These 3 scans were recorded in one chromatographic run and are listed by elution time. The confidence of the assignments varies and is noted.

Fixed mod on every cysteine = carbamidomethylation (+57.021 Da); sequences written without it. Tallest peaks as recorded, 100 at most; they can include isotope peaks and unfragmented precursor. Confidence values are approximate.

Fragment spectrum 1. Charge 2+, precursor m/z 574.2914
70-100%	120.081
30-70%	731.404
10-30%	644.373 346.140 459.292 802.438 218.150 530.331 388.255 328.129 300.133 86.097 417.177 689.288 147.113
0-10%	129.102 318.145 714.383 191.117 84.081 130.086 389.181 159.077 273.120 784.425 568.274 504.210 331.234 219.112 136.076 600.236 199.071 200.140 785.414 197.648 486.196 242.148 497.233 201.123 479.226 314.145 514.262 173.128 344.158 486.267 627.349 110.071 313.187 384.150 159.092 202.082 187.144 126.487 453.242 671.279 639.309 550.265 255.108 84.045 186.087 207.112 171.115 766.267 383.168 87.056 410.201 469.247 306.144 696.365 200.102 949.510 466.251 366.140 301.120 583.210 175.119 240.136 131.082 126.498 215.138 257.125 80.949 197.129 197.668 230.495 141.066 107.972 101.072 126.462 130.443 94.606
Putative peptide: (-18.01)-ESFASNAAGLAK
Estimated confidence: 0.75
Fragment annotation: 147.113 -> y1 +K | 218.150 -> y2 +A | 331.234 -> y3 +L | 388.255 -> y4 +G | 459.292 -> y5 +A | 530.331 -> y6 +A | 644.373 -> y7 +N | 731.404 -> y8 +S | 802.438 -> y9 +A | 949.510 -> y10 +F | 199.071 -> b2 +(-18.01)-ES | 346.140 -> b3 +F | 417.177 -> b4 +A | 504.210 -> b5 +S | 689.288 -> b7 +NA | 129.102 -> y1-18 | 130.086 -> y1-17 | 200.140 -> y2-18 | 201.123 -> y2-17 | 627.349 -> y7-17 | 714.383 -> y8-17 | 784.425 -> y9-18 | 785.414 -> y9-17 | 466.251 -> y10-18^2 | 328.129 -> b3-18 | 486.196 -> b5-18 | 600.236 -> b6-18 | 671.279 -> b7-18 | 84.045 -> a1 | 318.145 -> a3 | 389.181 -> a4 | 131.082 -> internal AS-28 | 141.066 -> internal AS-18 | 159.077 -> internal AS | 171.115 -> internal GL | 186.087 -> internal NA | 191.117 -> internal FA-28 | 200.102 -> internal AAG | 202.082 -> internal SN | 219.112 -> internal FA | 242.148 -> internal AGL | 255.108 -> internal ASN-18 | 257.125 -> internal NAA | 273.120 -> internal ASN | 306.144 -> internal SFA | 313.187 -> internal AAGL | 314.145 -> internal NAAG | 344.158 -> internal ASNA | 84.081 -> Imm-K-17 | 86.097 -> Imm-L/I | 87.056 -> Imm-N | 120.081 -> Imm-F

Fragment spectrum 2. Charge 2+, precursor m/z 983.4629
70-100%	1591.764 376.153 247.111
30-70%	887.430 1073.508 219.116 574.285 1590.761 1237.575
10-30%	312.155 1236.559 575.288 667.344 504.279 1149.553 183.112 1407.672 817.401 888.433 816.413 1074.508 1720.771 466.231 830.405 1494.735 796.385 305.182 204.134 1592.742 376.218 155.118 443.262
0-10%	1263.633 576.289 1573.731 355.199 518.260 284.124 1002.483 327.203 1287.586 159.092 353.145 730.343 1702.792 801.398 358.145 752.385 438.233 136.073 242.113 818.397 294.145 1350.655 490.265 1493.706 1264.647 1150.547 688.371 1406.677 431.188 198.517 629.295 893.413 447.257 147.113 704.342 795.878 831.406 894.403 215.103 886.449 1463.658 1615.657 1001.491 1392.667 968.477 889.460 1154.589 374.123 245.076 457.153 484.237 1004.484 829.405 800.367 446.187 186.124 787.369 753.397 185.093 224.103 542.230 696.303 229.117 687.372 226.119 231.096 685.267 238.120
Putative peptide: M(+15.99)VEPSGLYWGYYGAATGK
Estimated confidence: 0.90
PTMs: oxidation on M1
Matched intensity: 55%
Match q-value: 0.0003
Protein: Uncharacterized protein (SMACR_05977, A0A8S8ZUR8)
Order not shown by the fragments: M1-V2, G6-L7
Fragment annotation: 147.113 -> y1 +K | 204.134 -> y2 +G | 305.182 -> y3 +T | 376.218 -> y4 +A | 447.257 -> y5 +A | 504.279 -> y6 +G | 667.344 -> y7 +Y | 830.405 -> y8 +Y | 887.430 -> y9 +G | 1073.508 -> y10 +W | 1236.559 -> y11 +Y | 1406.677 -> y13 +GL | 1493.706 -> y14 +S | 1590.761 -> y15 +P | 795.878 -> y15^2 | 247.111 -> b2 +M(+15.99)V | 376.153 -> b3 +E | 730.343 -> b7 | 893.413 -> b8 +Y | 186.124 -> y2-18 | 1573.731 -> y15-17 | 787.369 -> y15-17^2 | 1702.792 -> y16-17 | 183.112 -> b2-64 | 312.155 -> b3-64 | 358.145 -> b3-18 | 542.230 -> b5-18 | 829.405 -> b8-64 | 219.116 -> a2 | 185.093 -> internal PS | 224.103 -> internal PSG-18 | 229.117 -> internal VE | 242.113 -> internal PSG | 355.199 -> internal PSGL | 518.260 -> internal PSGLY | 704.342 -> internal PSGLYW | 136.073 -> Imm-Y | 159.092 -> Imm-W | 831.406 -> y8 13C | 888.433 -> y9 13C | 1074.508 -> y10 13C

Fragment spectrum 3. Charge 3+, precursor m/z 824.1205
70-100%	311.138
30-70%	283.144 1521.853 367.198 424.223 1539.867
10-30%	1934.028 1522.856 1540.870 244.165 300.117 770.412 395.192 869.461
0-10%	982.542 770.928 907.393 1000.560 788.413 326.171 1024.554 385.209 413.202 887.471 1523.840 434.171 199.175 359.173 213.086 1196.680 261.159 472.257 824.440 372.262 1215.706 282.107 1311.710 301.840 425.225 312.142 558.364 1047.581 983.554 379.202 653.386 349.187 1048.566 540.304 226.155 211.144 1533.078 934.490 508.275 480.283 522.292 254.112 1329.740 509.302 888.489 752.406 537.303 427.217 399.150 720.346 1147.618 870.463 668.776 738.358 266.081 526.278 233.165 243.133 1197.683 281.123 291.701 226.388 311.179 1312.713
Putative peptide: no confident match

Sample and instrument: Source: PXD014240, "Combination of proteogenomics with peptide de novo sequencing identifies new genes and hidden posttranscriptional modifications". The origin of the sample is Sordaria macrospora. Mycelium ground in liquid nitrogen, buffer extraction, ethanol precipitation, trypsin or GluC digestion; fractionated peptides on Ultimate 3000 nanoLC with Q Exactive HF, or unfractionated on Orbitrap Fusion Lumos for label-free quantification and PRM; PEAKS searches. The sample: strain: R19027 (wild type); genotype: wild type; genome: PRJNA391581; material: mycelium; time: 7 days; medium: BMM liquid medium; method: trypsin digestion, pH 8. Digestion: trypsin.